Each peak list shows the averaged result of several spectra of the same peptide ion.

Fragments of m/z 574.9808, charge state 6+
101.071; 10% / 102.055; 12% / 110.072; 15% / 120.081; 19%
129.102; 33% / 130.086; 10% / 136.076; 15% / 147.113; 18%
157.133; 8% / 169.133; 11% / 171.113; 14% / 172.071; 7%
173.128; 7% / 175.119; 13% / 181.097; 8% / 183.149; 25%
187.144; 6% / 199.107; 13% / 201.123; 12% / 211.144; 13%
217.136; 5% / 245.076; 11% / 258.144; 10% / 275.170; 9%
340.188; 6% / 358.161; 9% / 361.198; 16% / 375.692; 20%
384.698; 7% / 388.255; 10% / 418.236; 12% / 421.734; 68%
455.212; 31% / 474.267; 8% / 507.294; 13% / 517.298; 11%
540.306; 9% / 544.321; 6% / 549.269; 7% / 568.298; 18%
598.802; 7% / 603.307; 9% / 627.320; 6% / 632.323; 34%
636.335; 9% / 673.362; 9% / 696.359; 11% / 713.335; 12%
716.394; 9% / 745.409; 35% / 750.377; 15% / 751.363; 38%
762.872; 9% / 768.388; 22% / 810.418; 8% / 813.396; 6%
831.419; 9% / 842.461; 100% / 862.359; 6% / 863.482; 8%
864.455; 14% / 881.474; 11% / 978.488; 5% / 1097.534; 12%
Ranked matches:
1. SPQAPTHILIIPN[Deamidated]ILIPTVNDVSAEHEQALGR: 90%
Modifications: deamidation on N13; Chemical formula: C153H250N42O48; Monoisotopic mass: 3443.8413 Da; Organism: Escherichia coli; Residues the ladder does not order: S1-P17, N20-D21, S23-E25, Q28-G31
Interpreted peaks:
immonium Q 101.071
immonium E 102.055
immonium H 110.072
y1+ 175.119
y5+ 544.321
y10++ 549.269
y11++ 598.802
y6+ 673.362
y13++ 713.335
y14++ 762.872
y7+ 810.418
y15++ 813.396
y10+ 1097.534

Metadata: Sample source (organism): Escherichia coli. Fragmentation mode: HCD.